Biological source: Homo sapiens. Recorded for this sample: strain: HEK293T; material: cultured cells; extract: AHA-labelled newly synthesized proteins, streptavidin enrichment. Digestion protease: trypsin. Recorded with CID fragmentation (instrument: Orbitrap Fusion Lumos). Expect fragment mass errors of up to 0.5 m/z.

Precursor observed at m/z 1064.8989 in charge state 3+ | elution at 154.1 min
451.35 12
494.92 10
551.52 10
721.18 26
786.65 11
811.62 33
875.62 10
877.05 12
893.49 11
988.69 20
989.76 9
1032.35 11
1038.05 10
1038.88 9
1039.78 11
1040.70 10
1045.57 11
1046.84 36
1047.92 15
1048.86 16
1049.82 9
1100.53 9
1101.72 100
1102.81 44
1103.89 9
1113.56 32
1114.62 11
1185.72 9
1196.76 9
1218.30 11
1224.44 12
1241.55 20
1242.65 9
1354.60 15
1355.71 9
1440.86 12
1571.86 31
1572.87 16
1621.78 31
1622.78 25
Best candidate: (tmtpro)-ETLNLLLPEIMPGLIQGYDNSESSVR
How sure: probable, 90%
Other candidates: none found
PTMs: a TMTpro tag on the N-terminus
Chemical formula: C134[13C]7H231N33[15N]2O46S
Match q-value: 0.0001
Protein's organism: Homo sapiens
Precursor neutral mass: 3191.675 Da
Order taken from the database: E1-L5, P8-I10, P12-L14, G17-Y18, D19-R26
Explained peaks: 494.92 = b6++ | 551.52 = b7++ | 721.18 = b10++ | 786.65 = b11++ | 811.62 = y15++ | 875.62 = b5 | 877.05 = y16++ | 893.49 = y8 | 988.69 = b6 | 989.76 = b6 isotope | 1046.84 = y19++ | 1101.72 = b7 | 1102.81 = b7 isotope | 1113.56 = y10 | 1114.62 = y10 isotope | 1224.44 = y11-NH3 | 1241.55 = y11 | 1242.65 = y11 isotope | 1354.60 = y12 | 1355.71 = y12 isotope | 1440.86 = b10 | 1571.86 = b11 | 1572.87 = b11 isotope | 1621.78 = y15 | 1622.78 = y15 isotope